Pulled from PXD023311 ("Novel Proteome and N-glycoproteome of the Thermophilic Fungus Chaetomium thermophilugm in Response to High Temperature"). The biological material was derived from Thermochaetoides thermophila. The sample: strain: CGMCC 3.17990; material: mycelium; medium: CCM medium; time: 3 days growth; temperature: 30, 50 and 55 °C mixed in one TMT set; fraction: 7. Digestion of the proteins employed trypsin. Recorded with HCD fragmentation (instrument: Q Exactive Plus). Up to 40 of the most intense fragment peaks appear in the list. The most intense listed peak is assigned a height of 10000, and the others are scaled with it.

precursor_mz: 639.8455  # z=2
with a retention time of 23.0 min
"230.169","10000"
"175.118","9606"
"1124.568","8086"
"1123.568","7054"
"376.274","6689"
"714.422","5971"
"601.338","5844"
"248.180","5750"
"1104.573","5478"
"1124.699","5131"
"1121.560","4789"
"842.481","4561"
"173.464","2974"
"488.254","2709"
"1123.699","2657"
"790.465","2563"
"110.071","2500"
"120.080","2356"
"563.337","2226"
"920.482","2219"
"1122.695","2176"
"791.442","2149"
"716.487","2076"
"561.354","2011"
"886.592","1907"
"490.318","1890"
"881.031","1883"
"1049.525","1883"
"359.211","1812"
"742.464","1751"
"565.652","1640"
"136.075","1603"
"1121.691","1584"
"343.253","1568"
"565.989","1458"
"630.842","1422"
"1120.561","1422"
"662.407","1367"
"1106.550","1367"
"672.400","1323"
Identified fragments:
ion	m/z
y1 +R	175.118
y6	791.442
y7 +E	920.482
b1 +[TMT6plex]-Q[Deamidated]	359.211
b2 +E	488.254
b3 +L	601.338
b4 +I	714.422
b5 +Q	842.481
b7 +FD	1104.573
parent-H2O^2	630.842
immonium F	120.080
cleaved tag	230.169
Proposed peptides:
* [TMT6plex]-Q[Deamidated]ELIQFDR, probability 99%
Calculated mass: 1277.6819 Da
Error: -4.2 ppm
Explained intensity: 41%
Cleavages seen: 6 of 7
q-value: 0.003
Species: Chaetomium thermophilum
Observed mass: 1277.676 Da
Order taken from the database: F6-D7